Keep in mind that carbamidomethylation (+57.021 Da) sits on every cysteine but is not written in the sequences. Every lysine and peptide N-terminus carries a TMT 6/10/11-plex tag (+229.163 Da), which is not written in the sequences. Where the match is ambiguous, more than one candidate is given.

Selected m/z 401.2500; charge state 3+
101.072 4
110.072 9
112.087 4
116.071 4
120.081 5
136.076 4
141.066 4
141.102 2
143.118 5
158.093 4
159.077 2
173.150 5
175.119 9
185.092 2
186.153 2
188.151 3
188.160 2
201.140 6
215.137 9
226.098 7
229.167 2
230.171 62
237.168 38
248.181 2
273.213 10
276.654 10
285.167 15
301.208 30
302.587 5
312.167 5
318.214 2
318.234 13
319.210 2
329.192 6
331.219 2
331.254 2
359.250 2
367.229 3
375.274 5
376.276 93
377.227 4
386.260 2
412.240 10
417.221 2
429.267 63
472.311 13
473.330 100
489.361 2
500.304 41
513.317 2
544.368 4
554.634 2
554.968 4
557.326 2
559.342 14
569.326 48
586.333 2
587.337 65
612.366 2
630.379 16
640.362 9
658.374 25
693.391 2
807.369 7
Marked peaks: y1 376.276 | b4 587.337 | b2 429.267 | whole tag 230.171 | b4-H2O 569.326 | b1 301.208 | b5 658.374 | a5 630.379 | a4 559.342 | a1 273.213 | b2-NH3 412.240 | b5-H2O 640.362 | internal SA-H2O 141.066 | immonium Q 101.072 | y3 544.368 | internal SA 159.077 | y1-NH3 359.250
Best candidate: AQSAAPAK
Match probability: 0.50
Could also be: AQSAAAPK - 0.35; AQASAPAK - 0.10
Neutral mass: 1200.728 Da

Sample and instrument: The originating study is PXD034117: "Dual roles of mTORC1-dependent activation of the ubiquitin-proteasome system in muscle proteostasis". Species sampled: Mus musculus. Recorded for this sample: material: skeletal muscle. Peptides were generated by digestion with trypsin. Data acquired on Q Exactive HF.